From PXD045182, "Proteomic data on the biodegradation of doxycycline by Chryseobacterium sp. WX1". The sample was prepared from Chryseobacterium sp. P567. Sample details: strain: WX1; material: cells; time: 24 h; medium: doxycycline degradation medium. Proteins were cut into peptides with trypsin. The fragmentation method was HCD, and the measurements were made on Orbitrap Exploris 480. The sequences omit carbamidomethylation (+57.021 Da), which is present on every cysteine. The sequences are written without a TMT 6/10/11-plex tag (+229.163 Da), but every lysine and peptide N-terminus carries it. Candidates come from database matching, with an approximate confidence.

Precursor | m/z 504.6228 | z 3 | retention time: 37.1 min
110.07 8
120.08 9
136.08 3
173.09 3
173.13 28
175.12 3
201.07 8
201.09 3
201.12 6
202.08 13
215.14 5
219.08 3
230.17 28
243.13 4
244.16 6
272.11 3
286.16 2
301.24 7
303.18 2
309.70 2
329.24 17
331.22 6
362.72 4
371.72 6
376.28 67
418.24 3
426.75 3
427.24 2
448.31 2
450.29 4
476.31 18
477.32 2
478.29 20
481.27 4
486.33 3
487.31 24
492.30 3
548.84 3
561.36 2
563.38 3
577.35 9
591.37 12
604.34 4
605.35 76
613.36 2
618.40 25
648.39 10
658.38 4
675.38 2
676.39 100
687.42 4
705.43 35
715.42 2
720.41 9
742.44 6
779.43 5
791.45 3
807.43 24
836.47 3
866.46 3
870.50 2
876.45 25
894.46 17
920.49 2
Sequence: VFEAMSLEK
Assignment confidence: 0.99
Mods: only the fixed ones | Calculated mass: 1510.8471 Da | Error: -0.3 ppm | Observed mass: 1510.847 Da | Order not shown by the fragments: L7-E8
Marked peaks:
110.07 8 unknown
120.08 9 Imm-F
136.08 3 unknown
173.09 3 int. EA-CO
173.13 28 int. SL-CO
175.12 3 unknown
201.07 8 int. MS-H2O
201.09 3 int. EA
201.12 6 int. SL
202.08 13 unknown
215.14 5 int. LE-CO
219.08 3 int. MS
230.17 28 tag ion
243.13 4 int. LE
244.16 6 y2-H2O^2
272.11 3 unknown
286.16 2 unknown
301.24 7 a1
303.18 2 y6^3
309.70 2 y3^2
329.24 17 b1
331.22 6 unknown
362.72 4 unknown
371.72 6 unknown
376.28 67 y1
418.24 3 unknown
426.75 3 unknown
427.24 2 unknown
448.31 2 a2
450.29 4 unknown
476.31 18 b2
477.32 2 unknown
478.29 20 unknown
481.27 4 unknown
486.33 3 unknown
487.31 24 y2-H2O
492.30 3 unknown
548.84 3 unknown
561.36 2 unknown
563.38 3 unknown
577.35 9 a3
591.37 12 unknown
604.34 4 unknown
605.35 76 b3
613.36 2 unknown
618.40 25 y3
648.39 10 a4
658.38 4 b4-H2O
675.38 2 unknown
676.39 100 b4
687.42 4 y4-H2O
705.43 35 y4
715.42 2 unknown
720.41 9 unknown
742.44 6 unknown
779.43 5 a5
791.45 3 unknown
807.43 24 b5
836.47 3 y5
866.46 3 a6
870.50 2 unknown
876.45 25 b6-H2O
894.46 17 b6
920.49 2 unknown